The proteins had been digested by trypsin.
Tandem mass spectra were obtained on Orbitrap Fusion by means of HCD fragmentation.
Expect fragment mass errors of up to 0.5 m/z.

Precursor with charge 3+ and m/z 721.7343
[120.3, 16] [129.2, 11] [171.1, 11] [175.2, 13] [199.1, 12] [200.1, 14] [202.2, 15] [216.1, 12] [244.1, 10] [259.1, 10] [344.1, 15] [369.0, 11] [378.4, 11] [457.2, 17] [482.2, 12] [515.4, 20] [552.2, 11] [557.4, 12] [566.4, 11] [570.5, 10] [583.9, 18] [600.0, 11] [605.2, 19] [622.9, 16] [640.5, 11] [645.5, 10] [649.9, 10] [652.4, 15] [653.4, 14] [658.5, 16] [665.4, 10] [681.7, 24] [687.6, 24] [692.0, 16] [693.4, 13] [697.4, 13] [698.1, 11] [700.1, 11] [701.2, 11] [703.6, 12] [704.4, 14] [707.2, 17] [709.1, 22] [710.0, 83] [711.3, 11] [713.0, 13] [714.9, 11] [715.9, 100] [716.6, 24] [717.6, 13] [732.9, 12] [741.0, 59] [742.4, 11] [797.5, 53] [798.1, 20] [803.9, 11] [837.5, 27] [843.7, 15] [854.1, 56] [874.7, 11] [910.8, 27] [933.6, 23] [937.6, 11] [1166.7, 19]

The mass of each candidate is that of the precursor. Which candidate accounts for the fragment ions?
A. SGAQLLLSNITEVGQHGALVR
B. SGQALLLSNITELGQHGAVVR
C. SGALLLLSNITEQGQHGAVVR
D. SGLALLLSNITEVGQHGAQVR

A
Matched ions (b and y): 16 for A, 12 for B, 3 for C and 2 for D.

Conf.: 0.99
Labelled peaks:
m/z 715.9: precursor-H2O+++
m/z 741.0: y14++
m/z 854.1: y16++
m/z 797.5: y15++
m/z 837.5: y8+
m/z 910.8: y17++
m/z 515.4: y5+
m/z 1166.7: y11+
m/z 583.9: y11++
m/z 457.2: b5+
m/z 652.4: y6+
m/z 344.1: b4+
m/z 697.4: y13++
m/z 175.2: y1+
m/z 216.1: b3+
m/z 640.5: y12++
m/z 665.4: b7-H2O+